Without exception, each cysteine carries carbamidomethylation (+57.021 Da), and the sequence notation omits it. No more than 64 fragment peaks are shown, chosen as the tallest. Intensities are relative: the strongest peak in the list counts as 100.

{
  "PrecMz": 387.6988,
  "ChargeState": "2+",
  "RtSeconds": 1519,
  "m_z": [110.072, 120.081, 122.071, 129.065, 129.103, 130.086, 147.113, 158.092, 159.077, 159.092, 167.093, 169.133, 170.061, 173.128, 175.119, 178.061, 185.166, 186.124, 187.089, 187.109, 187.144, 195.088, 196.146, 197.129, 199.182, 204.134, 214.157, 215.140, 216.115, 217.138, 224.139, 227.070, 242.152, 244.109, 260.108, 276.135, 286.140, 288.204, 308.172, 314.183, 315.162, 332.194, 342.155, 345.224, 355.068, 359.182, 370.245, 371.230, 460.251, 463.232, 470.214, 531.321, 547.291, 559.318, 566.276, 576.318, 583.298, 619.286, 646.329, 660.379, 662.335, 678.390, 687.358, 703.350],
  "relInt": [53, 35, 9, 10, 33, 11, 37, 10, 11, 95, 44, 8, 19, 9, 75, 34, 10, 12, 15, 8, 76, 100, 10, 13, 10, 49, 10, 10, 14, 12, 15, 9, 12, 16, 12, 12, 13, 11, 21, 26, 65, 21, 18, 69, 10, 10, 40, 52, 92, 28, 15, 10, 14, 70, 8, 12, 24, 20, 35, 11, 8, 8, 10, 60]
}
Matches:
  AGWDGLR, probability 99%
Chemical formula: C34H51N11O10; Mass error: +1.3 ppm; Explained intensity: 28%; Source protein: Tenascin (TNC, F1MRZ6); Taxon: Bos taurus; Neutral mass: 773.383 Da
Fragment matches:
* 175.119 = y1
* 288.204 = y2
* 345.224 = y3
* 460.251 = y4
* 646.329 = y5
* 703.350 = y6
* 129.065 = b2
* 158.092 = y1-NH3
* 286.140 = DGL internal
* 159.092 = Imm-W
Apparently also in the isolation window: IGHFQLMQGK (3+), giving y1 147.113, y2 204.134, b3 308.172, y3 332.194, y4 463.232, y5 576.318, b5 583.298

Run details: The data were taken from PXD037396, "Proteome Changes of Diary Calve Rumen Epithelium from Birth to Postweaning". Sample from Bos taurus. Digestion was done with trypsin. Spectra were acquired by HCD fragmentation; the instrument was Q Exactive HF.